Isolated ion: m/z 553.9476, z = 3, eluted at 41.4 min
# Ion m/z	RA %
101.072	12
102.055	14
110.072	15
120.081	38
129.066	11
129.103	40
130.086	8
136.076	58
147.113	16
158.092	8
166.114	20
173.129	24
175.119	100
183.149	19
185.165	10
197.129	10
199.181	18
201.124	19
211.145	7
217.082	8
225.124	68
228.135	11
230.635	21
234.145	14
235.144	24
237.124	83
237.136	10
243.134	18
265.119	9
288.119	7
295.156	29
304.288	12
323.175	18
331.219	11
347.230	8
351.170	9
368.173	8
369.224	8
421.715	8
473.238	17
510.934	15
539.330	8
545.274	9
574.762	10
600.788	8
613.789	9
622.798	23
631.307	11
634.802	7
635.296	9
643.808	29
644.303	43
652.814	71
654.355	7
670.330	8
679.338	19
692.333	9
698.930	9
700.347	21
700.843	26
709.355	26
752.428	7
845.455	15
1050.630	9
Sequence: (+42.01)-SLLSEVERDEERR
Conf.: secure
PTMs: acetylation on the N-terminus | Formula: C67H114N22O27 | Calculated monoisotopic mass: 1658.8224 Da | Matched intensity: 48% | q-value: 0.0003
Peak identities: {"a1": 102.055, "y1-NH3": 158.092, "y2^2": 166.114, "internal-LS-CO": 173.129, "y1": 175.119, "internal-LS": 201.124, "internal-SE": 217.082, "b2-H2O": 225.124, "y3^2": 230.635, "b2": 243.134, "y4^2": 295.156, "y2": 331.219, "y6-H2O^2": 421.715, "y11^3": 473.238, "y12^3": 510.934, "b10^2": 600.788, "y10-H2O^2": 643.808, "y10-NH3^2": 644.303, "y10^2": 652.814, "y11-H2O^2": 700.347, "y11-NH3^2": 700.843, "y11^2": 709.355}

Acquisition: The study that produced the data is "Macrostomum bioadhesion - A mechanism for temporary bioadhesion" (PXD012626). Material from Macrostomum lignano was analysed. Recorded for this sample: strain: DV1. Cleavage enzyme: trypsin. The instrument in this experiment was Q Exactive; ions were fragmented by HCD.